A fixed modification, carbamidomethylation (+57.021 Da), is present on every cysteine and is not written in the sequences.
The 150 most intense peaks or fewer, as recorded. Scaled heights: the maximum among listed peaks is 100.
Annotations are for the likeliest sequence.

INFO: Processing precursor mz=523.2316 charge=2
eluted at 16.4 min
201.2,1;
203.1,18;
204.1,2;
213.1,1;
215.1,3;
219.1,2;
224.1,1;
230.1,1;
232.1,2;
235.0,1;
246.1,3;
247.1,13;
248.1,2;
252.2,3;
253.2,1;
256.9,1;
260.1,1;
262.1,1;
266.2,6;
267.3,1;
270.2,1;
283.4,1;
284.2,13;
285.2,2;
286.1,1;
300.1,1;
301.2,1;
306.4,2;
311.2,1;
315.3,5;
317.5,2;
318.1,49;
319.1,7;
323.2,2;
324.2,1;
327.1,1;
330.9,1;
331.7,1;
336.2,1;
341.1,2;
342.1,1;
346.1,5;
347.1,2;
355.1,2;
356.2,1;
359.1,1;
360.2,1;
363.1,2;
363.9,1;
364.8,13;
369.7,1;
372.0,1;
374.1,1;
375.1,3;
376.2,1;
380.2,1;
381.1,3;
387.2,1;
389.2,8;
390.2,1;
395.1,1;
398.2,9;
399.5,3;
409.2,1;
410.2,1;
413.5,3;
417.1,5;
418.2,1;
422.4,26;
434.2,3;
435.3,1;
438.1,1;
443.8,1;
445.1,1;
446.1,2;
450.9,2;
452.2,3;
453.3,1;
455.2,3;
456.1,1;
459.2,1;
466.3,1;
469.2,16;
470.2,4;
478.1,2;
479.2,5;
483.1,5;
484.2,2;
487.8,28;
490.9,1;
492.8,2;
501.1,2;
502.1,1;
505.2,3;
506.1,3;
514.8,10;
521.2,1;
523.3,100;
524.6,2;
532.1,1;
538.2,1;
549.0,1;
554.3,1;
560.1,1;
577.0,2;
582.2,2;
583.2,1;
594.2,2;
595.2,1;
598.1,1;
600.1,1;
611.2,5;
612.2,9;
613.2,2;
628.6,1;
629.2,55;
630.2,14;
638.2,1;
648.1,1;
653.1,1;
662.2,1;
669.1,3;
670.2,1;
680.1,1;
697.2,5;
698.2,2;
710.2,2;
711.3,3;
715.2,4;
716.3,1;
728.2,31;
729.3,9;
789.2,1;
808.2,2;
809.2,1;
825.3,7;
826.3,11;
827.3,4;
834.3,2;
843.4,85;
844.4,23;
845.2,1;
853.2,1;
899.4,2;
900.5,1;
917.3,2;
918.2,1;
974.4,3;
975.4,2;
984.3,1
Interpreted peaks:
843.4 → y(7)
629.2 → y(5)
318.1 → b(3)
728.2 → y(6)
487.8 → y(8)^2
422.4 → y(7)^2
844.4 → y(7) iso1
203.1 → b(2)
469.2 → y(4)
364.8 → y(6)^2
284.2 → y(2)
826.3 → y(7)-NH3
398.2 → y(3)
612.2 → y(5)-NH3
729.3 → y(6) iso1
389.2 → a(4)
825.3 → y(7)-H2O
266.2 → y(2)-H2O
417.1 → b(4)
470.2 → y(4) iso1
827.3 → y(7)-NH3 iso1
711.3 → y(6)-NH3
381.1 → y(3)-NH3
452.2 → y(4)-NH3
974.4 → y(8)
613.2 → y(5)-NH3 iso1
975.4 → y(8) iso1
453.3 → y(4)-NH3 iso1
418.2 → b(4) iso1
Candidates, best first:
1) AMDVCANHK (confident)
Elemental formula: C41H68N14O14S2
Mass error: +0.5 ppm
Cleavages seen: 7 of 8
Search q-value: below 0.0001
Neutral mass: 1044.449 Da
Stretches of unproven order: H8-K9

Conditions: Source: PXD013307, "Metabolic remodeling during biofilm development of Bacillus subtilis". organism=Bacillus subtilis subsp. subtilis NCIB 3610 = ATCC 6051 = DSM 10. Digestion enzyme: trypsin. How were the ions fragmented? By HCD. Fragments were measured at unit resolution, so match them within 0.5 m/z.